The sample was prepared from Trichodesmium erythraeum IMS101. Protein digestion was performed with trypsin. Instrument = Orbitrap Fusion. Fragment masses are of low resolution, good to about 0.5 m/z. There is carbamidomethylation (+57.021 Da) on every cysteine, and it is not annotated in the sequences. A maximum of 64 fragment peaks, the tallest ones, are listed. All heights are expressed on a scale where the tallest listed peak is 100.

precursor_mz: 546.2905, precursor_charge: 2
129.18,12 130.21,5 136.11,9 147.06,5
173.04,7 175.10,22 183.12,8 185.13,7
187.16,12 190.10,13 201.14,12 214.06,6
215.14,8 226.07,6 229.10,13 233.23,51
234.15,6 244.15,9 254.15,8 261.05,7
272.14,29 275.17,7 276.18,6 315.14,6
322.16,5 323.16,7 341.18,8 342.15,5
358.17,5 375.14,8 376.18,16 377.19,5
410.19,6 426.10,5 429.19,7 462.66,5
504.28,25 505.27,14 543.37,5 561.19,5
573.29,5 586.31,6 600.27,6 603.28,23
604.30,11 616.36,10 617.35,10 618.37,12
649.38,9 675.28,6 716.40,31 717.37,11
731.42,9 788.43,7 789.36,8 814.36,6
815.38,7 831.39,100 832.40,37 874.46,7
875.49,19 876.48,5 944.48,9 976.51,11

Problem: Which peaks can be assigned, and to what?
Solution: y1 at 175.10, a2 at 233.23, b2 at 261.05, y3 at 375.14, b3 at 376.18, b3 iso1 at 377.19, y4 at 504.28, y5-NH3 at 586.31, y5 at 603.28, y5 iso1 at 604.30, y6 at 716.40, b6 at 717.37, b7 at 788.43, y7-NH3 at 814.36, y7 at 831.39, y7 iso1 at 832.40, y8 at 944.48

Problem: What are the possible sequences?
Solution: FIDLVEAER [0.99]

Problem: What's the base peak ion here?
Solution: mz=831.39; ion=y7; description=the last 7 residues (DLVEAER), charge 1+